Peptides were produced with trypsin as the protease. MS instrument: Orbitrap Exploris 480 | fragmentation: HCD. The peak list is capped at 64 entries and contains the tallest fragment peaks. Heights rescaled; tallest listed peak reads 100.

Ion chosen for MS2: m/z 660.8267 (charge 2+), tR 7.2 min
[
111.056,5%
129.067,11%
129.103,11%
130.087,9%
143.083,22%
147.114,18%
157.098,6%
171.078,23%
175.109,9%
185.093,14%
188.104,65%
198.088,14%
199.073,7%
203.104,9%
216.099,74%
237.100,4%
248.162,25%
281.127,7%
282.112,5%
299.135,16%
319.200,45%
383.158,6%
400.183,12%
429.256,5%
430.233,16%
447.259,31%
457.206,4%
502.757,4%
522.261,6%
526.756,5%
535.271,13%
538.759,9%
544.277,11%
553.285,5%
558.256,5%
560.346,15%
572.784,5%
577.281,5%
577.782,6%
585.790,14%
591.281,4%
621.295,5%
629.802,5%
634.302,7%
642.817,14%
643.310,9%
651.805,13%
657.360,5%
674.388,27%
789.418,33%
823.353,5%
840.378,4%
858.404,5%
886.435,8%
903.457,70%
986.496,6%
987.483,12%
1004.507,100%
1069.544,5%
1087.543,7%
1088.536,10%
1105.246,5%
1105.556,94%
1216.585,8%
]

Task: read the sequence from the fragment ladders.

Precursor (2+) at m/z 660.8267: neutral mass 1319.639 Da.

The y series goes from the C-terminus, and its starting value is water plus a proton (19.018):
y1 147.114: +128.096 = K
y2 248.162: +101.048 = T
y3 319.200: +71.038 = A
y4 447.259: +128.059 = Q
y5 560.346: +113.087 = L/I
y6 674.388: +114.042 = N
y7 789.418: +115.030 = D
y8 903.457: +114.039 = N
y9 1004.507: +101.050 = T
y10 1105.556: +101.049 = T
From the last y ion up to MH+: 215.09 = a gap, perhaps N + T, or Q + S

The steps fix <gap 215.09>TTNDNLQATK, where a mass stands for residues that they leave open. L stands for leucine or isoleucine, which have the same mass.

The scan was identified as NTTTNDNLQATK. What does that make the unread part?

The gap of 215.09 is NT, calculated 215.091.
Whole peptide: calculated 1319.632 Da, measured 1319.639.

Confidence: secure, 99%
Peak identities: 129.103 -> y1-H2O; 130.087 -> y1-NH3; 147.114 -> y1; 175.109 -> int. TT-CO; 185.093 -> int. TT-H2O; 188.104 -> a2; 198.088 -> b2-H2O; 199.073 -> b2-NH3; 203.104 -> int. TT; 216.099 -> b2; 248.162 -> y2; 299.135 -> b3-H2O; 319.200 -> y3; 400.183 -> b4-H2O; 430.233 -> y4-NH3; 447.259 -> y4; 457.206 -> int. NDNL; 502.757 -> y9++; 544.277 -> y10-H2O++; 553.285 -> y10++; 560.346 -> y5; 657.360 -> y6-NH3; 674.388 -> y6; 789.418 -> y7; 886.435 -> y8-NH3; 903.457 -> y8; 986.496 -> y9-H2O; 987.483 -> y9-NH3; 1004.507 -> y9; 1087.543 -> y10-H2O; 1088.536 -> y10-NH3; 1105.556 -> y10